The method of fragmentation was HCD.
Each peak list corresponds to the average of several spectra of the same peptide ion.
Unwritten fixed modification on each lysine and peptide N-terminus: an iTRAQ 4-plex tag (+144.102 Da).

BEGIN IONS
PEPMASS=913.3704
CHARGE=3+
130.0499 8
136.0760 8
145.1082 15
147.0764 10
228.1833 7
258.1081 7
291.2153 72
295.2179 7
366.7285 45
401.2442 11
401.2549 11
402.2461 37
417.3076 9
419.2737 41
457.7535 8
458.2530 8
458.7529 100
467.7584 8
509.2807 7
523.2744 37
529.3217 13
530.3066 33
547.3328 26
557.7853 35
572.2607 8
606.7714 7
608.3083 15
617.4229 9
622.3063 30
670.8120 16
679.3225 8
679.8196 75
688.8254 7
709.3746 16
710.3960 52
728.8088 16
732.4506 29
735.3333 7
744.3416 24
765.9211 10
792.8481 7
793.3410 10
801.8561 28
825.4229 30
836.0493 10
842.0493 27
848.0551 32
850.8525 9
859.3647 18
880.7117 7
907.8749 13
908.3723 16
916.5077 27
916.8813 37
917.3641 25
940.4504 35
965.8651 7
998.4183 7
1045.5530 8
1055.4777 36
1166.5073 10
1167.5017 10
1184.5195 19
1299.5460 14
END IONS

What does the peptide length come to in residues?
18 residues in total.

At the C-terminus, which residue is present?
K = lysine.

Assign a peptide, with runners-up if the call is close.
KSLDS(+79.97)DES(+79.97)EDEDDDYQQK
Confidence: 0.99

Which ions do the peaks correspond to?
- 136.0760: immonium Y
- 145.1082: whole tag
- 291.2153: y1
- 366.7285: b4^2+
- 402.2461: y2-NH3
- 417.3076: b1
- 419.2737: y2
- 458.7529: b6-H3PO4^2+
- 523.2744: b7-H3PO4^2+
- 529.3217: y3-H2O
- 530.3066: y3-NH3
- 547.3328: y3
- 572.2607: b7^2+
- 606.7714: b8-H3PO4^2+
- 617.4229: b3
- 710.3960: y4
- 728.8088: b10-H3PO4^2+
- 732.4506: b4
- 825.4229: y5
- 880.7117: prec-H3PO4^3+
- 940.4504: y6
- 965.8651: b14-H3PO4^2+
- 1055.4777: y7
- 1166.5073: y8-H2O
- 1167.5017: y8-NH3
- 1184.5195: y8
- 1299.5460: y9

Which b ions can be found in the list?
b1, b3, b4 and b7.

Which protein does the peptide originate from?
28 kDa heat- and acid-stable phosphoprotein (Pdap1, Q3UHX2), residues 56 to 73.

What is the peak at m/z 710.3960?
mz=710.3960; ion=y4; description=the last 4 residues (YQQK), charge 1+